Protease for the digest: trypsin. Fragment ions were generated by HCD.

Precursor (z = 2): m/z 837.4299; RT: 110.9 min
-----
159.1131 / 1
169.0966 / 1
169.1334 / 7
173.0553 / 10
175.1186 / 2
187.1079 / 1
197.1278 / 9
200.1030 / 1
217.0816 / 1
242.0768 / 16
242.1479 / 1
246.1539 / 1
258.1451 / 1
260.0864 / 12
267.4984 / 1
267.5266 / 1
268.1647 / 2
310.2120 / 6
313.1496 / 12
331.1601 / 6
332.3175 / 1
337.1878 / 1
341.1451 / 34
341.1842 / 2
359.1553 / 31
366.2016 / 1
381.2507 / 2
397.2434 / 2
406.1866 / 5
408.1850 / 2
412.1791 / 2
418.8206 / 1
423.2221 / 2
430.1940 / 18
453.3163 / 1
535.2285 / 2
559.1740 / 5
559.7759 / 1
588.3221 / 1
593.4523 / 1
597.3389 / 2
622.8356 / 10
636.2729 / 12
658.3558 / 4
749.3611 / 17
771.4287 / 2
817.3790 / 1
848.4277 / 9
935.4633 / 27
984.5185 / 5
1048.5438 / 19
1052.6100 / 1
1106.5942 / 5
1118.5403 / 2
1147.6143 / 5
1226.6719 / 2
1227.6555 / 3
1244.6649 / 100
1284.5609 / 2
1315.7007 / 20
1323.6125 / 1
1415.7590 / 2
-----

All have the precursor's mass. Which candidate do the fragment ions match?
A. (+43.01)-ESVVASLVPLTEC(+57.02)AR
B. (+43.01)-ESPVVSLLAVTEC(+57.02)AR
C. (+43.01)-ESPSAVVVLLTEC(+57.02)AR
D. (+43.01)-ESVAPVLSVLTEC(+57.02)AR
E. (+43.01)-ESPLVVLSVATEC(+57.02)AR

It's D: (+43.01)-ESVAPVLSVLTEC(+57.02)AR. Tally of matched b and y ions: 11 for A, 7 for B, 8 for C, 18 for D and 7 for E.

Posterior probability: 99%
Fragment assignments: 1244.66 [y11], 341.15 [b3-H2O], 359.16 [b3], 935.46 [y8], 1315.70 [y12], 1048.54 [y9], 430.19 [b4], 749.36 [y6], 242.08 [b2-H2O], 260.09 [b2], 636.27 [y5], 622.84 [y11(2+)], 173.06 [b1], 197.13 [int PV], 848.43 [y7], 169.13 [int PV-CO], 331.16 [a3], 310.21 [int PVL], 406.19 [y3], 1147.61 [y10], 658.36 [y12(2+)], 535.23 [y4], 381.25 [int APVL], 397.24 [int PVLS], 412.18 [b4-H2O], 175.12 [y1], 268.16 [int VAP], 258.15 [int SVA], 187.11 [int SV], 169.10 [int AP], 159.11 [int SV-CO], 246.15 [y2]